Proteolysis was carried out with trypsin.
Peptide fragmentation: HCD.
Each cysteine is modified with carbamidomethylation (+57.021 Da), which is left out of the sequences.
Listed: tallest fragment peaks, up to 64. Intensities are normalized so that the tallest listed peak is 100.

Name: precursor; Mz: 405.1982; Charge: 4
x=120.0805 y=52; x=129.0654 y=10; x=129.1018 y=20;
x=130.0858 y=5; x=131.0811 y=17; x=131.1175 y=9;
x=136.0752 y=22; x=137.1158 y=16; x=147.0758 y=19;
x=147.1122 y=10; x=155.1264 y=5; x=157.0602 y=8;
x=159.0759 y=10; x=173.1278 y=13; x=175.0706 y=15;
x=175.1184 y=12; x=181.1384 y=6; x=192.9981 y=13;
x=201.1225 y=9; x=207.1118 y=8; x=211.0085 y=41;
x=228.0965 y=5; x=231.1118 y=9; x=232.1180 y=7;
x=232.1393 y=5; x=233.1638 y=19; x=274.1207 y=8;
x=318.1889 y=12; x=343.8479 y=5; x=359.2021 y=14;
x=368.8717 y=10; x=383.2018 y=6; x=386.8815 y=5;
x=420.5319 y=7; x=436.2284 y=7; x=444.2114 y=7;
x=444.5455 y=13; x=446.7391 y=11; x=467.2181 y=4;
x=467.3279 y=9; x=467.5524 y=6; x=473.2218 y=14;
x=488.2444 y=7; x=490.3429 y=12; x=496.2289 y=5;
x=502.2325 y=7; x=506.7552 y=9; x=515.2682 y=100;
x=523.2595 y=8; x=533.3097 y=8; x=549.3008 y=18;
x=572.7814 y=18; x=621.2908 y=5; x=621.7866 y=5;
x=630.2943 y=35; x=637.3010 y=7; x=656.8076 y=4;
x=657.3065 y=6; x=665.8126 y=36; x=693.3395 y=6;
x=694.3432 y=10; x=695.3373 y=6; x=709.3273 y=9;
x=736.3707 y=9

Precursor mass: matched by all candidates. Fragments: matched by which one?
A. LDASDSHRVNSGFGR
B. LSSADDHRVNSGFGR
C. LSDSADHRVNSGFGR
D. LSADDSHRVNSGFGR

Choose B, LSSADDHRVNSGFGR.

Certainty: 0.99
Interpreted peaks:
m/z 175.1184: y1+
m/z 232.1393: y2+
m/z 436.2284: y4+
m/z 523.2595: y5+
m/z 637.3010: y6+
m/z 736.3707: y7+
m/z 446.7391: y8++
m/z 515.2682: y9++
m/z 343.8479: y9+++
m/z 572.7814: y10++
m/z 630.2943: y11++
m/z 420.5319: y11+++
m/z 665.8126: y12++
m/z 444.2114: y12+++
m/z 709.3273: y13++
m/z 473.2218: y13+++
m/z 502.2325: y14+++
m/z 201.1225: b2+
m/z 506.7552: y9-NH3++
m/z 621.2908: y11-H2O++
m/z 621.7866: y11-NH3++
m/z 656.8076: y12-H2O++
m/z 657.3065: y12-NH3++
m/z 173.1278: a2+
m/z 131.0811: SA-CO internal
m/z 147.0758: SS-CO internal
m/z 157.0602: SS-H2O internal
m/z 159.0759: SA internal
m/z 175.0706: SS internal
m/z 120.0805: imm F